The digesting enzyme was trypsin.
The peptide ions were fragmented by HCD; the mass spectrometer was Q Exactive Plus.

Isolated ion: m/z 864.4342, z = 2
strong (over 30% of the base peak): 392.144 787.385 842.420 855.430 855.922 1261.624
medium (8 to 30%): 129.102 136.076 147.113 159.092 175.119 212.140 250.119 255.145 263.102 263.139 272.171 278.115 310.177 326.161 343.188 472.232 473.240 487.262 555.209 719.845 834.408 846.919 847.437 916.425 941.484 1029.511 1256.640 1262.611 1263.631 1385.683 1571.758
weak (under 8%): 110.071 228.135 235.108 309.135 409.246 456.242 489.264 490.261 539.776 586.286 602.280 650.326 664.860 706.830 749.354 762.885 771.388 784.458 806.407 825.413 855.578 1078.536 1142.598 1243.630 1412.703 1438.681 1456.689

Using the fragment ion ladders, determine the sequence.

The precursor at m/z 864.4342 with charge 2+ has a neutral mass of 1726.854 Da.

The y series is read from the C-terminus and starts from water plus a proton (19.018):
y1 175.119: +156.101 = R
y2 272.171: +97.052 = P
y ion 487.262: +215.091 = a gap consistent with N + T, or Q + S
y ion 650.326: +163.064 = Y
y ion 787.385: +137.059 = H
y ion 916.425: +129.040 = E
y ion 1029.511: +113.086 = L/I
y ion 1142.598: +113.087 = L/I
y ion 1256.640: +114.042 = N
y ion 1385.683: +129.043 = E
Step from the final y ion to the whole peptide (MH+): 342.18 = a gap consistent with R + W

b ladder, starting at 1.007 for a proton, read from the N-terminus:
b2 343.188: +342.181 = a gap consistent with R + W
b3 472.232: +129.044 = E
b ion 941.484: +469.252 = a gap (residues unknown)
b ion 1078.536: +137.052 = H
b ion 1456.689: +378.153 = a gap (residues unknown)
Delta (MH+ - H2O - last b): 253.16 = a gap consistent with P + R

The steps fix [gap 342.181]ENLLEHY[gap 215.091]PR, where a mass stands for residues that they leave open. Read L as L or I.

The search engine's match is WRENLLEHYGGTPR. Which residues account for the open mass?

The gap of 342.181 is WR, calculated 342.180.
The gap of 215.091 is GGT, calculated 215.091.
The peptide's calculated mass is 1726.854 Da.

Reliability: 0.99
Peak identities: y1 (175.119), y2 (272.171), y5 (487.262), y6 (650.326), y7 (787.385), y8 (916.425), y9 (1029.511), y10 (1142.598), y11 (1256.640), y12 (1385.683), y13(2+) (771.388), b2 (343.188), b3 (472.232), b7 (941.484), b8 (1078.536), b8(2+) (539.776), b12 (1456.689), y2-NH3 (255.145), y13-NH3(2+) (762.885), b2-NH3 (326.161), b12-H2O (1438.681), b12-H2O(2+) (719.845), precursor-H2O(2+) (855.430), precursor-NH3(2+) (855.922), NL internal (228.135), YGG internal (278.115), imm. H (110.071), imm. Y (136.076), imm. W (159.092)